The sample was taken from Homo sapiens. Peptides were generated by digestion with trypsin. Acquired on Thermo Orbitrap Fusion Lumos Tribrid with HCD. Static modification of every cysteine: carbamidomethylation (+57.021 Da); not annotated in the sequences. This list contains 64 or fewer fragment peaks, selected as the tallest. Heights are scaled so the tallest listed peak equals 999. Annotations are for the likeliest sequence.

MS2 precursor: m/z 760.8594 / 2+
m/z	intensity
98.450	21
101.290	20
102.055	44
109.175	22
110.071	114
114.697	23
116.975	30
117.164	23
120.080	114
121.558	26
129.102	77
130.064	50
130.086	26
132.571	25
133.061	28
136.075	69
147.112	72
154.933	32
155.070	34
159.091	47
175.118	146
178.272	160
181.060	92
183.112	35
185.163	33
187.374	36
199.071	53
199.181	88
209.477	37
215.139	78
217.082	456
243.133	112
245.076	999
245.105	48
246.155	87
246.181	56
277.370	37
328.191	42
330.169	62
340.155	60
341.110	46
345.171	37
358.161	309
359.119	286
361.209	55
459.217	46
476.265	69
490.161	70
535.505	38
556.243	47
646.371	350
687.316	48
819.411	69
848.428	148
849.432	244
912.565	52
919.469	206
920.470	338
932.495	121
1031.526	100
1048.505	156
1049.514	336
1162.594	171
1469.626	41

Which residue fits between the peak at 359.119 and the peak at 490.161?
That is a gap of 131.042, so it matches methionine (M) (residue mass 131.040).

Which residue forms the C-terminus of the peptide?
Lysine, symbol K.

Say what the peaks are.
147.112 y1, 246.181 y2, 361.209 y3, 819.411 y7, 932.495 y8, 1162.594 y10, 245.076 b2, 359.119 b3, 490.161 b4, 129.102 y1-H2O, 130.086 y1-NH3, 341.110 b3-H2O, 217.082 a2, 358.161 int(IDE), 102.055 imm(E)

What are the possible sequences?
1. DENMVIDETLDVK (99%)

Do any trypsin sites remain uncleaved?
Missed cleavages: none.

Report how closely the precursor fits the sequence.
The expected m/z is 760.8611, making the error -2.2 ppm.

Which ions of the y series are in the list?
y1, y2, y3, y7, y8 and y10.